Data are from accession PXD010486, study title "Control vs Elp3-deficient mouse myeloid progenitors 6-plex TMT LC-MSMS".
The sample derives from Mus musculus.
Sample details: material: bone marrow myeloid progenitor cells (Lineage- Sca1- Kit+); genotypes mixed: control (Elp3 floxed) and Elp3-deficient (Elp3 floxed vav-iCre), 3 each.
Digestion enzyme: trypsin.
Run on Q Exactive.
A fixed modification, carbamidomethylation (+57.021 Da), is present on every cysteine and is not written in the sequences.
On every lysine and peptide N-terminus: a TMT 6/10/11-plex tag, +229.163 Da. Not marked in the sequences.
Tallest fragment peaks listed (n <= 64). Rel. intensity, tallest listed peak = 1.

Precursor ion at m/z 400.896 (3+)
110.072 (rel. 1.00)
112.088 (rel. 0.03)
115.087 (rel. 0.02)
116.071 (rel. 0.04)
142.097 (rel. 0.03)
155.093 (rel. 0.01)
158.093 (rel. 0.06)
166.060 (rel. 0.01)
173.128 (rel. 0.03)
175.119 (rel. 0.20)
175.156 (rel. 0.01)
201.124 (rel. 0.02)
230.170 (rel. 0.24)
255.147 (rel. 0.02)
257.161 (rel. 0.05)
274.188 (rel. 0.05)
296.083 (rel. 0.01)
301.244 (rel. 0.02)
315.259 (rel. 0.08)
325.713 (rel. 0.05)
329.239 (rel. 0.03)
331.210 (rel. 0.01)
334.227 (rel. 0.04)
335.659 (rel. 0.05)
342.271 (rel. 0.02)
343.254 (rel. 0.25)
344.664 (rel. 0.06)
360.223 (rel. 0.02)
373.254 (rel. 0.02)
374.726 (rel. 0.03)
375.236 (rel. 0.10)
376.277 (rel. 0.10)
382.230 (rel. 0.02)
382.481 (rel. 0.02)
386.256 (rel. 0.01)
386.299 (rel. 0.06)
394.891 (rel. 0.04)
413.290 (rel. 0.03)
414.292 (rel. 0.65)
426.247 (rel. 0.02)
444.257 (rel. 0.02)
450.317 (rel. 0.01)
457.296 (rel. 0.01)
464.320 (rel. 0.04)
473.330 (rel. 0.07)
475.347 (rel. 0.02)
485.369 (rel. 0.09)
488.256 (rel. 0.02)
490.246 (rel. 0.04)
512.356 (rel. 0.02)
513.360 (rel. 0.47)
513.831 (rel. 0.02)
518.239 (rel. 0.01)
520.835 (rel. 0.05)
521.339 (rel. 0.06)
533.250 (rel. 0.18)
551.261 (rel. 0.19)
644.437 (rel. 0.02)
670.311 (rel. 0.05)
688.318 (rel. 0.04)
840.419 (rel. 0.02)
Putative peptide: IAVH(+15.99)CTVR
Reliability: 55%
Assignments:
* 110.072 = immonium H
* 414.292 = b2
* 513.360 = b3
* 343.254 = b1
* 230.170 = tag ion
* 175.119 = y1
* 375.236 = y3
* 485.369 = a3
* 315.259 = a1
* 344.664 = y5(2+)
* 386.299 = a2
* 158.093 = y1-NH3
* 335.659 = y5-H2O(2+)
* 670.311 = y5-H2O
* 274.188 = y2
* 257.161 = y2-NH3
* 688.318 = y5
* 394.891 = p-H2O(3+)
* 112.088 = immonium R-NH3
* 173.128 = int TV-CO
* 201.124 = int TV
* 840.419 = y7-H2O
* 518.239 = y4-NH3